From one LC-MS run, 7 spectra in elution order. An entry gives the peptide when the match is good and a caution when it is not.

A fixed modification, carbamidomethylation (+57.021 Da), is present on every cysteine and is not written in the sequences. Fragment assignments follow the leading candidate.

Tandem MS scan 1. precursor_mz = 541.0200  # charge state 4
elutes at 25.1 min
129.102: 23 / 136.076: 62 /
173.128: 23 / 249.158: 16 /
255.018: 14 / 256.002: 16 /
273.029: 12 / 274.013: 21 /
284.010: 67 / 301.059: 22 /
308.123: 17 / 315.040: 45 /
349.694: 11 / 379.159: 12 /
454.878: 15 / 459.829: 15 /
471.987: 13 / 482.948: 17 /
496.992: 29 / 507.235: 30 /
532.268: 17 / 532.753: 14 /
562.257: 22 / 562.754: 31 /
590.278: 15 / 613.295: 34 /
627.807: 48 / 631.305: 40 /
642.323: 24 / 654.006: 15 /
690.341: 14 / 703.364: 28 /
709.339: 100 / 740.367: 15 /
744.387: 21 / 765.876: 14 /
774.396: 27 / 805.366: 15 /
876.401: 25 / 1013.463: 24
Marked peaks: 690.341 y_5, 805.366 y_6, 876.401 y_7, 1013.463 y_8, 507.235 y_8 2+, 627.807 y_10 2+, 709.339 y_11 2+, 765.876 y_12 2+, 631.305 b_6, 744.387 b_7, 129.102 y_1-H2O, 562.257 y_9-H2O 2+, 562.754 y_9-NH3 2+, 613.295 b_6-H2O, 136.076 immonium Y
Possible peptides:
* KEQSGTIYLQHADEEREK (fairly high, 90%)
Taxon: Homo sapiens; Residues the ladder does not order: K1-T6, L9-Q10, E14-K18

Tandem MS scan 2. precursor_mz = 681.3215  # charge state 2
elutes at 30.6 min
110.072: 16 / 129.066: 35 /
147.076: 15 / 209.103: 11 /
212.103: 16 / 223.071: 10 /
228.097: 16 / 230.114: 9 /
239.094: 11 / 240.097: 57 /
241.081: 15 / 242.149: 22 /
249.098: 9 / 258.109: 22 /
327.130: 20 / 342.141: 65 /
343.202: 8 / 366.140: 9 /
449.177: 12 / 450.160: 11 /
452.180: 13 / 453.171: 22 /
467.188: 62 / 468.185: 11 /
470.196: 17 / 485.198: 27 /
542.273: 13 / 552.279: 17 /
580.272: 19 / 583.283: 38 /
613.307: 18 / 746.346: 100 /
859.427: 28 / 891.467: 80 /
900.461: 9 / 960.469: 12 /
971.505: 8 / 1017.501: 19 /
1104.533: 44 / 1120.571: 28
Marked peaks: 342.141 y_3, 470.196 y_4, 583.283 y_5, 746.346 y_6, 859.427 y_7, 960.469 y_8, 1017.501 y_9, 1104.533 y_10, 258.109 b_2, 453.171 y_4-NH3, 240.097 b_2-H2O, 241.081 b_2-NH3, 327.130 b_3-H2O, 485.198 b_5-H2O, 230.114 a_2, 209.103 HA internal, 242.149 LQ internal, 542.273 YLQH internal, 110.072 immonium H
Possible peptides:
* EQSGTIYLQHAD (high, 99%)
Taxon: Homo sapiens; Residues the ladder does not order: E1-Q2, H10-D12

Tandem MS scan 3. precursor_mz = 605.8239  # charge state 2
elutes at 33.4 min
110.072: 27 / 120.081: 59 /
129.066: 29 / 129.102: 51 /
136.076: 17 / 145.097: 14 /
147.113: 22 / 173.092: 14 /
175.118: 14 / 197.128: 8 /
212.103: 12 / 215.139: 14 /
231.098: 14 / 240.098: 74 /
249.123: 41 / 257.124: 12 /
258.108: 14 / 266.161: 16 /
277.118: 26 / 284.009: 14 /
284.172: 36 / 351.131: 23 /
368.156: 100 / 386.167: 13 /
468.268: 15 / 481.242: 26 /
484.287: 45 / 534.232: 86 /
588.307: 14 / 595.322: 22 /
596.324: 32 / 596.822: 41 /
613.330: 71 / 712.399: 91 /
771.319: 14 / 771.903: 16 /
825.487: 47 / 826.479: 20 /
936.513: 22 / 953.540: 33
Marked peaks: 147.113 y_1, 284.172 y_2, 484.287 y_4, 613.330 y_5, 712.399 y_6, 825.487 y_7, 953.540 y_8, 258.108 b_2, 386.167 b_3, 129.102 y_1-H2O, 266.161 y_2-H2O, 595.322 y_5-H2O, 936.513 y_8-NH3, 468.268 y_8-H2O 2+, 240.098 b_2-H2O, 368.156 b_3-H2O, 481.242 b_4-H2O, 596.822 parent-H2O 2+, 257.124 QQ internal, 110.072 immonium H
Possible peptides:
* Q[Deamidated]QQLVESLHK (medium, 80%)
* QQ[Deamidated]QLVESLHK (very low, 20%)
Taxon: Homo sapiens

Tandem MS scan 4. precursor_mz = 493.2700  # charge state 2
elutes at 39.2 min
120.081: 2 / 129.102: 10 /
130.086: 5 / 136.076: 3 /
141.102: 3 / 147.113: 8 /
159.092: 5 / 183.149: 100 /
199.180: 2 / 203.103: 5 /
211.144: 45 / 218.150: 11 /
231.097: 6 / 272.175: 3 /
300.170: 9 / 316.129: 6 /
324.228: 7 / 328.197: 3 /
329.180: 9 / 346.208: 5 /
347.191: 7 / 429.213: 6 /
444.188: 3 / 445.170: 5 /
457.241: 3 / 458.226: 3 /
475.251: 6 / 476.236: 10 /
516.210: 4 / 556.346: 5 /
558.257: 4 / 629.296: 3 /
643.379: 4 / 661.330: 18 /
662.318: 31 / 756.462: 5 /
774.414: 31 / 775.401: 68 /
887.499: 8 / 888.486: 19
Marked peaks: 147.113 y_1, 218.150 y_2, 346.208 y_3, 475.251 y_4, 661.330 y_5, 774.414 y_6, 887.499 y_7, 211.144 b_2, 324.228 b_3, 129.102 y_1-H2O, 130.086 y_1-NH3, 328.197 y_3-H2O, 329.180 y_3-NH3, 457.241 y_4-H2O, 458.226 y_4-NH3, 183.149 a_2, 272.175 IW-CO internal, 300.170 IW internal, 316.129 WE internal, 429.213 IWE internal, 444.188 WEQ internal, 159.092 immonium W
Possible peptides:
* PIIWEQAK with an M+1 precursor (low, 45%)
* PIIWEQ[Deamidated]AK (low, 45%)
Taxon: Homo sapiens

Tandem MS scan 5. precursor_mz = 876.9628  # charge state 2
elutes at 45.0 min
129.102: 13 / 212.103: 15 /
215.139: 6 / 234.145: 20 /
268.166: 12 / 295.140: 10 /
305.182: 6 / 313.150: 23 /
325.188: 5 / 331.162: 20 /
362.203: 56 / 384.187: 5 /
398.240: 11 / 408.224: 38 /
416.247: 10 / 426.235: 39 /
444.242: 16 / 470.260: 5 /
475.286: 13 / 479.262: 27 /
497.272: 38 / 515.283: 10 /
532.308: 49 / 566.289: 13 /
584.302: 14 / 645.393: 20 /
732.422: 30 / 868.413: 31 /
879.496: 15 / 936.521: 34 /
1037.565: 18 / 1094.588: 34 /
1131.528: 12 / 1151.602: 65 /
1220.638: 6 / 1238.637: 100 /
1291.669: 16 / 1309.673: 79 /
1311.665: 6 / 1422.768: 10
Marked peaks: 234.145 y_2, 305.182 y_3, 362.203 y_4, 475.286 y_5, 532.308 y_6, 645.393 y_7, 732.422 y_8, 879.496 y_9, 936.521 y_10, 1037.565 y_11, 1094.588 y_12, 1151.602 y_13, 1238.637 y_14, 1309.673 y_15, 1422.768 y_16, 331.162 b_4, 444.242 b_5, 515.283 b_6, 129.102 y_1-H2O, 1220.638 y_14-H2O, 1291.669 y_15-H2O, 212.103 b_3-H2O, 313.150 b_4-H2O, 426.235 b_5-H2O, 497.272 b_6-H2O, 584.302 b_7-H2O, 416.247 a_5, 215.139 TL internal
Possible peptides:
* GTATLASGGTGFSLGIGASK (high, 99%)
Taxon: Homo sapiens; Residues the ladder does not order: G1-T4, S19-K20

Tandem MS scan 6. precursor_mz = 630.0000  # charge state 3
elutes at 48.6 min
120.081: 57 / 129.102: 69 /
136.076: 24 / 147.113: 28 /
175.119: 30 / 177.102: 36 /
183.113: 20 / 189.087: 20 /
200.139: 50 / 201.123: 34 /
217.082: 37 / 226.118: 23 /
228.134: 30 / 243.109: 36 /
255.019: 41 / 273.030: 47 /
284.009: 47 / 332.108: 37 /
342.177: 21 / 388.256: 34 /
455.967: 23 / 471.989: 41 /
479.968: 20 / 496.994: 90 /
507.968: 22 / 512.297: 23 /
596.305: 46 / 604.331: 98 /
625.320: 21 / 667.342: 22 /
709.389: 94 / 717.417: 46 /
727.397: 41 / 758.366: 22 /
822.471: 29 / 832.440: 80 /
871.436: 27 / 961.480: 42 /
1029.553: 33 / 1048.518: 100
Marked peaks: 147.113 y_1, 388.256 y_3, 604.331 y_5, 717.417 y_6, 832.440 y_7, 961.480 y_8, 1048.518 y_9, 129.102 y_1-H2O, 183.113 IS-H2O internal, 189.087 SE-CO internal, 201.123 IS internal, 217.082 SE internal, 332.108 SED internal
Possible peptides:
* QTRLDIISEDISELQK (fairly high, 90%)
Taxon: Homo sapiens; Residues the ladder does not order: Q1-I7, S12-E13, L14-Q15

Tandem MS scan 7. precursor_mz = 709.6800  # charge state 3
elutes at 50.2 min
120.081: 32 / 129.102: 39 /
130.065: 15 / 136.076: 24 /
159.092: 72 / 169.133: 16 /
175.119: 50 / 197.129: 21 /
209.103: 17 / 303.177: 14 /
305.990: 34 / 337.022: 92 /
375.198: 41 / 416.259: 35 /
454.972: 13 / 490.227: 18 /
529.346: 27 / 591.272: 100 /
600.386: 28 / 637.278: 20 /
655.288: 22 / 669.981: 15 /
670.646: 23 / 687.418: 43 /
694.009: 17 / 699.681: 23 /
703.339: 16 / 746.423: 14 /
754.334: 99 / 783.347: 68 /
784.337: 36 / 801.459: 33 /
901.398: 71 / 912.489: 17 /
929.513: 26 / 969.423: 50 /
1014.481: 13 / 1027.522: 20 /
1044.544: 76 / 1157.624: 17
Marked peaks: 175.119 y_1, 303.177 y_2, 416.259 y_3, 529.346 y_4, 600.386 y_5, 687.418 y_6, 801.459 y_7, 929.513 y_8, 1044.544 y_9, 1157.624 y_10, 209.103 b_2, 655.288 b_6, 783.347 b_7, 969.423 b_8, 912.489 y_8-NH3, 1027.522 y_9-NH3, 637.278 b_6-H2O, 159.092 immonium W
Possible peptides:
* AHMDSLQWIDQNSALLQR with an M+1 precursor (fairly high, 85%)
* AHMDSLQ[Deamidated]WIDQNSALLQR (very low, 5%)
Taxon: Homo sapiens; Residues the ladder does not order: A1-H2, M3-L6

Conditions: Sample organism: Homo sapiens. Fragmentation used: HCD.